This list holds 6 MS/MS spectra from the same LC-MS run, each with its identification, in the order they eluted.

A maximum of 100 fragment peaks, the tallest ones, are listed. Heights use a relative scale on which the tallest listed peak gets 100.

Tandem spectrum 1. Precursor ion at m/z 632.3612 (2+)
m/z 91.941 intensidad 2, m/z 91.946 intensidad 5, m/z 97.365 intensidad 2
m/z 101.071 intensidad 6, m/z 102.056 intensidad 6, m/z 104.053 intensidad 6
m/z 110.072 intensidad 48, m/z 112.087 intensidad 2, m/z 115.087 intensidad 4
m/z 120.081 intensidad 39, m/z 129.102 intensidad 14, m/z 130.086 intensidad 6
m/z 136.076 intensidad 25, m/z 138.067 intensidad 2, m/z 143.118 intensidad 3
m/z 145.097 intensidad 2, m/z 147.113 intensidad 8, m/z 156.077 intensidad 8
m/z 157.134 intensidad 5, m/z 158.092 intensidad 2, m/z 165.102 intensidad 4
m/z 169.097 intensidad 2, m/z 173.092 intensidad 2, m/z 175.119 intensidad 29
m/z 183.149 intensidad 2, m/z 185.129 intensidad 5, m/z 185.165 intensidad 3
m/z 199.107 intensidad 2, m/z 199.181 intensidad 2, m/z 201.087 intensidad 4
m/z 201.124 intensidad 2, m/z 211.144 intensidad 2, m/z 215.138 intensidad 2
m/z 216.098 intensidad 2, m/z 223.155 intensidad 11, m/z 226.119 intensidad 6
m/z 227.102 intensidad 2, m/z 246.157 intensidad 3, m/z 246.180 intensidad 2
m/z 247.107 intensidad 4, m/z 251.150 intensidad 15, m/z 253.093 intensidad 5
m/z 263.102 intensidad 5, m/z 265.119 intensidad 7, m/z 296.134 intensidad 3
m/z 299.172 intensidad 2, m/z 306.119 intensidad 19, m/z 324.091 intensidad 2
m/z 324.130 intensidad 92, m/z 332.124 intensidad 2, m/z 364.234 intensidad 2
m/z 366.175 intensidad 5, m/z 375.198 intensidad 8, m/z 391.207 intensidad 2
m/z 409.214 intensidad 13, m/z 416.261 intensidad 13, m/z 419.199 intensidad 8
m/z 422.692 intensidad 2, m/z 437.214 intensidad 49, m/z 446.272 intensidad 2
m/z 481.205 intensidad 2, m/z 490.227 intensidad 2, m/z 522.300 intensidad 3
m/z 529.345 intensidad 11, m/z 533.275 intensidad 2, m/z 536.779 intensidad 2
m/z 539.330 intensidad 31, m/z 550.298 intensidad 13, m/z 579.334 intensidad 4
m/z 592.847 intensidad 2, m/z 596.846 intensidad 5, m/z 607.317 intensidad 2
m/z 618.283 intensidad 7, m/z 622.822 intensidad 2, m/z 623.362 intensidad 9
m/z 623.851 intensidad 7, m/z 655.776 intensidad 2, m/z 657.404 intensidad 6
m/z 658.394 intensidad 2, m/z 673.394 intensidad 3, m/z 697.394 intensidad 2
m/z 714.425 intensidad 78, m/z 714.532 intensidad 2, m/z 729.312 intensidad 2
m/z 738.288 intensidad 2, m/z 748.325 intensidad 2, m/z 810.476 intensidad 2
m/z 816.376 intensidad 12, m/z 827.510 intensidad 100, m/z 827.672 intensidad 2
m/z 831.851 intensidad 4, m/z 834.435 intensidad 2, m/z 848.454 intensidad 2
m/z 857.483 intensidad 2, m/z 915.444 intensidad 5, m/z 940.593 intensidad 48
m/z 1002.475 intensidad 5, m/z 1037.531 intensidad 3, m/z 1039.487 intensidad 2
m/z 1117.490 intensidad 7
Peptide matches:
1) ADHLIGQLGLAR	99%
Bond coverage: 10 of 11
Observed mass: 1262.708 Da
Ions assigned:
- y1, 175.119
- y2, 246.157
- y4, 416.261
- y5, 529.345
- y6, 657.404
- y7, 714.425
- y8, 827.510
- y9, 940.593
- y10++, 539.330
- y11++, 596.846
- b3, 324.130
- b4, 437.214
- b5, 550.298
- b6, 607.317
- b8, 848.454
- y1-NH3, 158.092
- y7-NH3, 697.394
- y8-NH3, 810.476
- b3-H2O, 306.119
- b4-H2O, 419.199
- a3, 296.134
- a5, 522.300
- parent-H2O++, 623.362
- parent-NH3++, 623.851
- internal-LA-CO, 157.134
- internal-LA, 185.129
- internal-HL-CO, 223.155
- internal-HL, 251.150
- internal-DH, 253.093
- internal-IGQ, 299.172
- internal-HLI, 364.234
- internal-DHL, 366.175
- imm Q, 101.071
- imm H, 110.072
- imm R-NH3, 112.087

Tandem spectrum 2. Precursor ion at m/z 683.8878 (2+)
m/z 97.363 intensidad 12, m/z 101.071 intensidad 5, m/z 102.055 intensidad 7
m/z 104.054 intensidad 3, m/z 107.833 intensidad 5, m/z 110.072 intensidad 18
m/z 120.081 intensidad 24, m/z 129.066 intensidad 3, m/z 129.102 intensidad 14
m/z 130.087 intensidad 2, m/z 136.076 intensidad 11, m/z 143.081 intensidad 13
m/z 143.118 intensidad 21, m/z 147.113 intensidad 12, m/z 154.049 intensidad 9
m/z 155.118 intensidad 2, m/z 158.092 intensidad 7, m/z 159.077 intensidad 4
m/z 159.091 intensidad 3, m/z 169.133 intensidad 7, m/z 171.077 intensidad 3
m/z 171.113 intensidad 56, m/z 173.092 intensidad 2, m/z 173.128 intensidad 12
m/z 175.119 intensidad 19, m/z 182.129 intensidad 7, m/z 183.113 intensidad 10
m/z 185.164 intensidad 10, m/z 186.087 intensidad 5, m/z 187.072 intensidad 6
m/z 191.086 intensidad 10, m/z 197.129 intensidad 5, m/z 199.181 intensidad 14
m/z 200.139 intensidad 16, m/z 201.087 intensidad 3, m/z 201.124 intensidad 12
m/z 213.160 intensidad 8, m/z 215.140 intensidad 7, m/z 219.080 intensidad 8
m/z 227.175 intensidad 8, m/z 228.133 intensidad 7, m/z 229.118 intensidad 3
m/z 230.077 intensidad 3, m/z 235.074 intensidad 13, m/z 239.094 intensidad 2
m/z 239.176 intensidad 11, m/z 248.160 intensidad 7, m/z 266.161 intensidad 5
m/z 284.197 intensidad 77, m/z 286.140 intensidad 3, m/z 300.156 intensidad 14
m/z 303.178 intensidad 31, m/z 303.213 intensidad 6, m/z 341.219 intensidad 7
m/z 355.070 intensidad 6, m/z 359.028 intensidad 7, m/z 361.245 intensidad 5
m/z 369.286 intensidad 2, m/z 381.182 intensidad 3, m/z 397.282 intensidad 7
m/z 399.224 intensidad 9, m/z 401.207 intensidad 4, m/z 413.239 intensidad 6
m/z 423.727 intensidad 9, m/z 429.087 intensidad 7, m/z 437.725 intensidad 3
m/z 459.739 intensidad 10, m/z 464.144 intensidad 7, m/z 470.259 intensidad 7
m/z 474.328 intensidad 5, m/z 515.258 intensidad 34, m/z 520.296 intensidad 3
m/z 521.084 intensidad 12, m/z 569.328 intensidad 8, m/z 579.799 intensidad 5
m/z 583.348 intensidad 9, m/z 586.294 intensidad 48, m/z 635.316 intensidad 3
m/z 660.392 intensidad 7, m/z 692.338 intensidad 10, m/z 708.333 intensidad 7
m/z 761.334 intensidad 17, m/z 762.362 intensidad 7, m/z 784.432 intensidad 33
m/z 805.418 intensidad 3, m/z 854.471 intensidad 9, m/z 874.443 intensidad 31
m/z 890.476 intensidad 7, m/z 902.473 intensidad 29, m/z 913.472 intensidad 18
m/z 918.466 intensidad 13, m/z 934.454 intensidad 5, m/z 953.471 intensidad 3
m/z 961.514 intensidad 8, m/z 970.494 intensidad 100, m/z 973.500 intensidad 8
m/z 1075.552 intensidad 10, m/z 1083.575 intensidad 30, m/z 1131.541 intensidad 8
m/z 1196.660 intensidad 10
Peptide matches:
1) AVLLGEVVAPDGAR	99%
Bond coverage: 9 of 13
Observed mass: 1365.761 Da
Ions assigned:
- y1, 175.119
- y3, 303.178
- y5, 515.258
- y6, 586.294
- y8, 784.432
- y9, 913.472
- y10, 970.494
- y11, 1083.575
- y12, 1196.660
- b2, 171.113
- b3, 284.197
- b4, 397.282
- b6, 583.348
- y1-NH3, 158.092
- y10-NH3, 953.471
- a2, 143.118
- a4, 369.286
- internal-GA-CO, 101.071
- internal-GA, 129.066
- internal-GE-CO, 159.077
- internal-VL-CO, 185.164
- internal-GE, 187.072
- internal-LL-CO, 199.181
- internal-EV-CO, 201.124
- internal-VL, 213.160
- internal-LL, 227.175
- internal-EV, 229.118
- internal-GEV, 286.140
- internal-LGE, 300.156
- internal-LGEV, 399.224
- internal-LLGE, 413.239
- imm E, 102.055

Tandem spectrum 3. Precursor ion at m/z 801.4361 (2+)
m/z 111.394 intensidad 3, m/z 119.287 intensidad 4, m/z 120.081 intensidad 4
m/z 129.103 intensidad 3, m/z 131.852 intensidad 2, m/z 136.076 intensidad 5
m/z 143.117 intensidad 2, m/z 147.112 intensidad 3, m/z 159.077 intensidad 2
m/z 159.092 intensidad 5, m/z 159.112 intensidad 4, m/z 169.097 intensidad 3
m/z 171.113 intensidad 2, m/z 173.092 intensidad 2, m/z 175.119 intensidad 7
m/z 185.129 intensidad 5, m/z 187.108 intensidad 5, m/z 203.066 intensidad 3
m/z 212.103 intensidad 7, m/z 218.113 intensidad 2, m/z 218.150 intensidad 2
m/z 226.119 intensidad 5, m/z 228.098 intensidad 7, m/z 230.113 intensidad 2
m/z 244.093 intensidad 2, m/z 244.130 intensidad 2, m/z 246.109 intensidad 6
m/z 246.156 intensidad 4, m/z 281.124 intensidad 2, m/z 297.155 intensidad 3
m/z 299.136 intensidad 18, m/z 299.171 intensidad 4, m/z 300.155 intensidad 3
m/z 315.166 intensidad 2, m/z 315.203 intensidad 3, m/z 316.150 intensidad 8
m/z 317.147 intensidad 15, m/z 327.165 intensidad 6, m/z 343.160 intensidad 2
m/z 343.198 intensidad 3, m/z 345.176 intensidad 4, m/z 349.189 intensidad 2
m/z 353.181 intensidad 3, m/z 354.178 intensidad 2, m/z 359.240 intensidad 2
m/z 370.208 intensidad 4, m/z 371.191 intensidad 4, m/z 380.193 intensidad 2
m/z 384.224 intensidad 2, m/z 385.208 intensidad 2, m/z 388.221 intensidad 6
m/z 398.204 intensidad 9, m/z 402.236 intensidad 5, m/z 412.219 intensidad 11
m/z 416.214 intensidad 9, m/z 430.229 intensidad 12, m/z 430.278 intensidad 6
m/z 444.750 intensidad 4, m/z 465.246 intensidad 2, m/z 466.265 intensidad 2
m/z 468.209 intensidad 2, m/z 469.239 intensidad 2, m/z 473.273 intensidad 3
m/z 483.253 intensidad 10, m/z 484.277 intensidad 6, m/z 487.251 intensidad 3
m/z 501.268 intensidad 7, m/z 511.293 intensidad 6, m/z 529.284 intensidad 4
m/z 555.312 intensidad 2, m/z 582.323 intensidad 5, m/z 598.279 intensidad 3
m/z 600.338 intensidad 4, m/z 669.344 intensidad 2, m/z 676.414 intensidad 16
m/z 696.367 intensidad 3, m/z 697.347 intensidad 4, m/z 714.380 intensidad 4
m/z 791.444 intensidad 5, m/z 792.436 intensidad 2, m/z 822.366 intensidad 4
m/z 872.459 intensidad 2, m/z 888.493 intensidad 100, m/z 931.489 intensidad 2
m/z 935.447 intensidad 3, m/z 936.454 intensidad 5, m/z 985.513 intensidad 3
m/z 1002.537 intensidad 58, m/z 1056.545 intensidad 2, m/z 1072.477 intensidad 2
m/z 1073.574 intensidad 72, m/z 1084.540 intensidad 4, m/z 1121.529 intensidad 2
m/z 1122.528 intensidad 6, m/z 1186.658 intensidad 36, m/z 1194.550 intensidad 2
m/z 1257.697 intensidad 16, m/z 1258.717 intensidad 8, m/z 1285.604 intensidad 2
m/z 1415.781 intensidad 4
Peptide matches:
1) VSGTALANPDFVALAR	99%
Bond coverage: 13 of 15
Observed mass: 1600.858 Da
Ions assigned:
- y1, 175.119
- y2, 246.156
- y3, 359.240
- y4, 430.278
- y6, 676.414
- y7, 791.444
- y8, 888.493
- y8++, 444.750
- y9, 1002.537
- y10, 1073.574
- y11, 1186.658
- y12, 1257.697
- b2, 187.108
- b3, 244.130
- b4, 345.176
- b5, 416.214
- b7, 600.338
- b8, 714.380
- y9-NH3, 985.513
- y10-NH3, 1056.545
- b2-H2O, 169.097
- b3-H2O, 226.119
- b4-H2O, 327.165
- b5-H2O, 398.204
- b6-H2O, 511.293
- b7-H2O, 582.323
- b8-H2O, 696.367
- b8-NH3, 697.347
- a2, 159.112
- a5, 388.221
- parent-H2O++, 792.436
- internal-VA-CO, 143.117
- internal-GT, 159.077
- internal-VA, 171.113
- internal-TA, 173.092
- internal-AL, 185.129
- internal-NP, 212.103
- internal-SGT-H2O, 228.098
- internal-GTA, 230.113
- internal-SGT, 246.109
- internal-LAN, 299.171
- internal-SGTA, 317.147
- internal-GTAL, 343.198
- internal-ALAN, 370.208
- imm F, 120.081

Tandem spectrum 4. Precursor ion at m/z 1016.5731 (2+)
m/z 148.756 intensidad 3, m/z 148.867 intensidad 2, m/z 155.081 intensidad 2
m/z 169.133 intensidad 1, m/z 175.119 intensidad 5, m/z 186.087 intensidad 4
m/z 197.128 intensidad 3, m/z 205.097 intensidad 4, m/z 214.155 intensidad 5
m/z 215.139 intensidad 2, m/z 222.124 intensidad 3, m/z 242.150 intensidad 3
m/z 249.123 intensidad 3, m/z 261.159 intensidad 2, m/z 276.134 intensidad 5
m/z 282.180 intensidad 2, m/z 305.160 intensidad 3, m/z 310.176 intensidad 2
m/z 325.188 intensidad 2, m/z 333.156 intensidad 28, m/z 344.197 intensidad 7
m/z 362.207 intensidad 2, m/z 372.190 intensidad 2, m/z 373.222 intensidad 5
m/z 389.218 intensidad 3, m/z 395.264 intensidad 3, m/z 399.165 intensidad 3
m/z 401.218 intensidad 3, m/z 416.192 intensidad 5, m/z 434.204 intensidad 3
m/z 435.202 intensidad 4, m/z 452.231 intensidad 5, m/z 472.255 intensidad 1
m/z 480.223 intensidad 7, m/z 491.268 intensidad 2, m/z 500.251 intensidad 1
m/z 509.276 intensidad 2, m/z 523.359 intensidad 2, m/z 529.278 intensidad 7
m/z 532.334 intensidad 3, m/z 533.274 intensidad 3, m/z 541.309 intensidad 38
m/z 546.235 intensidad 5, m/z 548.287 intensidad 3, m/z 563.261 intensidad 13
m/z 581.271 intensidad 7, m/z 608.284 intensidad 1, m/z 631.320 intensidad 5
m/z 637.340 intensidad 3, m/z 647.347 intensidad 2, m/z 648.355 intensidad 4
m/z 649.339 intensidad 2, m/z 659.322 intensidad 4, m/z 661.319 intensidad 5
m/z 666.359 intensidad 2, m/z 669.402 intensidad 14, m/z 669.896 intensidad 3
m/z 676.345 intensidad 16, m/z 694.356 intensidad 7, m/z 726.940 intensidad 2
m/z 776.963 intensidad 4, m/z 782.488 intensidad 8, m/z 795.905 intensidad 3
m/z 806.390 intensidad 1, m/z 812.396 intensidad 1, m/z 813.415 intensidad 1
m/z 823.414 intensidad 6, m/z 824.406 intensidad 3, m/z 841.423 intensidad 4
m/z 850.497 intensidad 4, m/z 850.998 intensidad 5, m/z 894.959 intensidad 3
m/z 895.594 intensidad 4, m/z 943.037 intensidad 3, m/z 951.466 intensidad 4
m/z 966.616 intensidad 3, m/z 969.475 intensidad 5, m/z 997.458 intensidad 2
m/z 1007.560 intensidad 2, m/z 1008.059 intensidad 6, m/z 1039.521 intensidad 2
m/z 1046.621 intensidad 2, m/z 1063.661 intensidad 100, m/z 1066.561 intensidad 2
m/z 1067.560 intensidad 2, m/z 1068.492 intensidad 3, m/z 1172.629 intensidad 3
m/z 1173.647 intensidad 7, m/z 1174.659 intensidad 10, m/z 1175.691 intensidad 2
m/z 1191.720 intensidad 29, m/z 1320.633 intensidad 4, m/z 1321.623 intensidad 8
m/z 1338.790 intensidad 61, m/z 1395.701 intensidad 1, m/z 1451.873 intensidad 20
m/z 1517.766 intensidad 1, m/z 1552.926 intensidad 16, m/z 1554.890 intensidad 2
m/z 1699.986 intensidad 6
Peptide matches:
1) FGQFTIFQPALLKPAPTR	99%
Bond coverage: 14 of 17
Observed mass: 2031.132 Da
Ions assigned:
- y1, 175.119
- y3, 373.222
- y5, 541.309
- y6, 669.402
- y7, 782.488
- y9, 966.616
- y10, 1063.661
- y10++, 532.334
- y11, 1191.720
- y12, 1338.790
- y12++, 669.896
- y13, 1451.873
- y14, 1552.926
- y14++, 776.963
- y15, 1699.986
- y15++, 850.497
- y17++, 943.037
- b2, 205.097
- b3, 333.156
- b4, 480.223
- b5, 581.271
- b6, 694.356
- b7, 841.423
- b8, 969.475
- b5-H2O, 563.261
- b6-H2O, 676.345
- b7-H2O, 823.414
- b8-H2O, 951.466
- a3, 305.160
- a4, 452.231
- a6, 666.359
- parent-H2O++, 1007.560
- parent-NH3++, 1008.059
- internal-GQ, 186.087
- internal-TI-H2O, 197.128
- internal-TI, 215.139
- internal-FT, 249.123
- internal-IF, 261.159
- internal-QF, 276.134
- internal-PAL, 282.180
- internal-FTI-H2O, 344.197
- internal-FTI, 362.207
- internal-IFQ, 389.218
- internal-PALL, 395.264
- internal-GQFT, 434.204
- internal-FTIF, 509.276
- internal-PALLK, 523.359
- y15++ iso1, 850.998

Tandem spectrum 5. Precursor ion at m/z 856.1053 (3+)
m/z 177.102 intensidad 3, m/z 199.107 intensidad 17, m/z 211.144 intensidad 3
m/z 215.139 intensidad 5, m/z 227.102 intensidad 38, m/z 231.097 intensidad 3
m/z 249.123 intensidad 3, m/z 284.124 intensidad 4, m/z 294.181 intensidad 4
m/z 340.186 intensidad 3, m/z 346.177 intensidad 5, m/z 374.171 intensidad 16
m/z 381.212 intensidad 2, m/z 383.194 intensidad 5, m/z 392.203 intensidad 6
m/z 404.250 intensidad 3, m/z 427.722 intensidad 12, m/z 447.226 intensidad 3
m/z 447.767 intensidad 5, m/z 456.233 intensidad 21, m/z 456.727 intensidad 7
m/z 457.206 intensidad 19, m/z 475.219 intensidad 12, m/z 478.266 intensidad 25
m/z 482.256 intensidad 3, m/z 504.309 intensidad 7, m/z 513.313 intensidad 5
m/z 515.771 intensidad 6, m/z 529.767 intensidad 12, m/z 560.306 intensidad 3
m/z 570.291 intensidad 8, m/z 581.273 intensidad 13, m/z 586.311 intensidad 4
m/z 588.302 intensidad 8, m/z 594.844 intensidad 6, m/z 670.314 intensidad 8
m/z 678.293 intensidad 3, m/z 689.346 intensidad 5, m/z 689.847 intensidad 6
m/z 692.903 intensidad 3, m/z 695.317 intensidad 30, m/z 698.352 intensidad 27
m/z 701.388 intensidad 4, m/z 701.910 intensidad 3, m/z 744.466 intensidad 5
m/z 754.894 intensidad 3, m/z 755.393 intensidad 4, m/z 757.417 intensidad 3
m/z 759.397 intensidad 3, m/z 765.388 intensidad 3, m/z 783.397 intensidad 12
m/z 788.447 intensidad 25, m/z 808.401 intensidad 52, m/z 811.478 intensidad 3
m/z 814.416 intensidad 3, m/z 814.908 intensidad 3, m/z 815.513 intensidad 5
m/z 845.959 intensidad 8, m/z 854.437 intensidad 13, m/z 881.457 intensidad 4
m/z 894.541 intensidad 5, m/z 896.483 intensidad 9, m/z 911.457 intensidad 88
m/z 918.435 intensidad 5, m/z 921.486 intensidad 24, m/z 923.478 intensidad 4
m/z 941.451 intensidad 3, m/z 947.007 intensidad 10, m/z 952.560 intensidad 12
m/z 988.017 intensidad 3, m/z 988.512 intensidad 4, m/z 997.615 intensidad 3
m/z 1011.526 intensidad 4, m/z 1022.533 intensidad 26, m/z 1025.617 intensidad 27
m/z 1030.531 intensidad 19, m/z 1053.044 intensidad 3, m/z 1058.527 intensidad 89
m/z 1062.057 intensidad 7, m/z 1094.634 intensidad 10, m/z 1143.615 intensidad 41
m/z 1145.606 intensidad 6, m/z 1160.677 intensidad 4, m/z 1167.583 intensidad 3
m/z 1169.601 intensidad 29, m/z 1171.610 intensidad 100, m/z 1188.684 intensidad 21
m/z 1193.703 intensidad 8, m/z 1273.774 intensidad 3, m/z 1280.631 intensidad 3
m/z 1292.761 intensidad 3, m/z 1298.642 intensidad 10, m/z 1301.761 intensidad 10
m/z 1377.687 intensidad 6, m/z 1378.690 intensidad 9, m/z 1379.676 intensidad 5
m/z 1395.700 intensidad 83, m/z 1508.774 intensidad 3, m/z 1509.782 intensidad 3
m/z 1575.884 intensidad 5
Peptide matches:
1) RPEASELAGFLPEFTIINCPSFK	90%
Observed mass: 2565.294 Da
Ions assigned:
- y2, 294.181
- y3, 381.212
- y4, 478.266
- y5, 581.273
- y6, 695.317
- y7, 808.401
- y8, 921.486
- y9, 1022.533
- y10, 1169.601
- y11, 1298.642
- y12, 1395.700
- y12++, 698.352
- y13, 1508.774
- y13++, 754.894
- b6, 670.314
- b7, 783.397
- b7++, 392.203
- b8, 854.437
- b8++, 427.722
- b9, 911.457
- b9++, 456.233
- b10, 1058.527
- b10++, 529.767
- b11, 1171.610
- b11++, 586.311
- y6-NH3, 678.293
- y11-H2O, 1280.631
- y12-H2O, 1377.687
- y12-H2O++, 689.346
- b7-H2O, 765.388
- b7-H2O++, 383.194
- b9-H2O++, 447.226
- b15-H2O++, 814.416
- b15-NH3++, 814.908
- a10, 1030.531
- a11, 1143.615
- internal-PE-CO, 199.107
- internal-LP, 211.144
- internal-TI, 215.139
- internal-PE, 227.102
- internal-FT, 249.123
- internal-LPE, 340.186
- internal-PEF, 374.171
- internal-PEFT, 475.219
- internal-PEFTI, 588.302
- internal-PEFTII, 701.388
- y12-H2O++ iso1, 689.847
- y13++ iso1, 755.393
- y12-H2O iso1, 1378.690
- y13 iso1, 1509.782

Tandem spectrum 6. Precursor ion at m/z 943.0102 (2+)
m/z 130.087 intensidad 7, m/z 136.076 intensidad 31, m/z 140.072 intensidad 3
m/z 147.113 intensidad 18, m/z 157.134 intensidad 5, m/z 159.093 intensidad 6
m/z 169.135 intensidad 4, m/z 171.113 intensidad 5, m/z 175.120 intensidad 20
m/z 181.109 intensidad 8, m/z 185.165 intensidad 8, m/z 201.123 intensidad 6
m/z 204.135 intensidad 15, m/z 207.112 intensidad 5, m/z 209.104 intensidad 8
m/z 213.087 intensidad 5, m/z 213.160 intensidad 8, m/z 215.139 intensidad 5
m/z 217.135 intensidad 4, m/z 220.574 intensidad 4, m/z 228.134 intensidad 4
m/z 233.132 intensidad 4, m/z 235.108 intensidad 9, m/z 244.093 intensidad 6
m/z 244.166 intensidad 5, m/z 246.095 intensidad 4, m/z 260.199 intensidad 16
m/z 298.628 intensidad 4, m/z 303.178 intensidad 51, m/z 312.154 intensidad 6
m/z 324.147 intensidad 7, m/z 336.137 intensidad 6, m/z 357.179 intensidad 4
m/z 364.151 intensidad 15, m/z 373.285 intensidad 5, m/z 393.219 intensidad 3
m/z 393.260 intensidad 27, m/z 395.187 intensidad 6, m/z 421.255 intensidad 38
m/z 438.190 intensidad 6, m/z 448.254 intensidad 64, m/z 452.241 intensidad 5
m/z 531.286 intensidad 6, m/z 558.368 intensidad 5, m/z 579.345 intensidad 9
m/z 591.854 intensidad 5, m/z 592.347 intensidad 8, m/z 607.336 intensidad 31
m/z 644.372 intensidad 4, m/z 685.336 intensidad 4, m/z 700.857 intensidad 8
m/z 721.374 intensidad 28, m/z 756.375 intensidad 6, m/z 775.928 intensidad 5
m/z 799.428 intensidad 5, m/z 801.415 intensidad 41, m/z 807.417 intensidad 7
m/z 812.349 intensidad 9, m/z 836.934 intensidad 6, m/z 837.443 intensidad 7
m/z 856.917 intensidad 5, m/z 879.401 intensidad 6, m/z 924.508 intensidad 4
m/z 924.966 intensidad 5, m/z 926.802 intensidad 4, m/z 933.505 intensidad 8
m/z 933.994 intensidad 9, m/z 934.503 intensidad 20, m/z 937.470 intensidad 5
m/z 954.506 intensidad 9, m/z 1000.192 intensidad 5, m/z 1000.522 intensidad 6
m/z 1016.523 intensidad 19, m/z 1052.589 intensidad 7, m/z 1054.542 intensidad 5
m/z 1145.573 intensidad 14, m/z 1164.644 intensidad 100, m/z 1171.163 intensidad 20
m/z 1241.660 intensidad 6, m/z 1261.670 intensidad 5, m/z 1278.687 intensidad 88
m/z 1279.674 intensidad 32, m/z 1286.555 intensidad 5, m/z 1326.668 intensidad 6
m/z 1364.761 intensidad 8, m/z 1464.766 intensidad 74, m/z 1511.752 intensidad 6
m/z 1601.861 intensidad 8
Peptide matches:
1) VLAHWNPIFYLIDGAR	99%
Bond coverage: 10 of 15
Observed mass: 1884.006 Da
Ions assigned:
- y1, 175.120
- y3, 303.178
- y5, 531.286
- y6, 644.372
- y8, 954.506
- y10, 1164.644
- y11, 1278.687
- y12, 1464.766
- y13++, 801.415
- y14++, 836.934
- b2, 213.160
- b4, 421.255
- b5, 607.336
- b6, 721.374
- y8-NH3, 937.470
- y11-NH3, 1261.670
- a2, 185.165
- a4, 393.260
- a5, 579.345
- parent-NH3++, 934.503
- internal-AH-CO, 181.109
- internal-AH, 209.104
- internal-DGA, 244.093
- internal-HW, 324.147
- internal-IDGA, 357.179
- internal-HWN, 438.190
- imm Y, 136.076
- imm W, 159.093
- y14++ iso1, 837.443

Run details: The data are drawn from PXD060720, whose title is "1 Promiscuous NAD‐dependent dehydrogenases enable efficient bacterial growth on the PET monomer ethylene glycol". Organism of origin: Paracoccus denitrificans SD1. Sample conditions: material: cells. Protease: trypsin. The peptide ions were fragmented by HCD; the mass spectrometer was Orbitrap Exploris 480.